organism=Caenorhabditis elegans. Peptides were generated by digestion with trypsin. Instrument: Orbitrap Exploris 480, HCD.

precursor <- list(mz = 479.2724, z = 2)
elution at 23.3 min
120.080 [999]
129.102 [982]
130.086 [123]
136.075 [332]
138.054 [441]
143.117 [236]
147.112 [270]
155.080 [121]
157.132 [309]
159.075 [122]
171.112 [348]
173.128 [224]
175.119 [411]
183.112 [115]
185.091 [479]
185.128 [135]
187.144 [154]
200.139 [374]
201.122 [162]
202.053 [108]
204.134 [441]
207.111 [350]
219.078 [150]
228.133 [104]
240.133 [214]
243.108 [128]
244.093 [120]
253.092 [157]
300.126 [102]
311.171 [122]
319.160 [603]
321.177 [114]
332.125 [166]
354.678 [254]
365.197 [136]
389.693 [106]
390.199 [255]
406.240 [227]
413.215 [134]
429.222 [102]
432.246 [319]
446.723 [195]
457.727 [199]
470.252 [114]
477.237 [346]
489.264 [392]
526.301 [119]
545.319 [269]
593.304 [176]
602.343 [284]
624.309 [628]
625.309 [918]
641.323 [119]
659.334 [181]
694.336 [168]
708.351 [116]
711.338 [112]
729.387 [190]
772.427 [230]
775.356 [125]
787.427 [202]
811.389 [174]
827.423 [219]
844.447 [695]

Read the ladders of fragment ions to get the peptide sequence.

The precursor's neutral mass is 956.530 Da, given m/z 479.2724 and charge 2+.

y ladder as read from the C-terminus, with water plus a proton (19.018) as the base:
y1 147.112: +128.094 = K
y2 204.134: +57.022 = G
y3 319.160: +115.026 = maybe D
y4 432.246: +113.086 = L/I
y 787.427: +355.181 = a gap (residues unknown)
y 844.447: +57.020 = G
From the last y ion to the whole peptide (MH+): 113.09 = L/I

b series from the N-terminal end, starting value H+ (1.007):
b2 171.112: +170.105 = possibly A + V, or G + L/I (order not shown)
b4 413.215: +242.103 = possibly N + Q (order not shown)
b5 526.301: +113.086 = L/I

That gives LG[242.103 Da]LL[115.026 Da]GK; these steps do not settle the rest. L stands for leucine or isoleucine, which have the same mass.

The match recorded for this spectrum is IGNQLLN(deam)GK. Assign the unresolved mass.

Gap 242.103 -> NQ (242.102)
Gap 115.026 -> N(deam) (115.027)
Whole peptide: calculated 956.529 Da, measured 956.530.

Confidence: confident
Assignments:
mz,ion
129.102,y1-H2O
130.086,y1-NH3
143.117,a2
147.112,y1
171.112,b2
204.134,y2
319.160,y3
413.215,b4
432.246,y4
526.301,b5
787.427,y7
827.423,y8-NH3
844.447,y8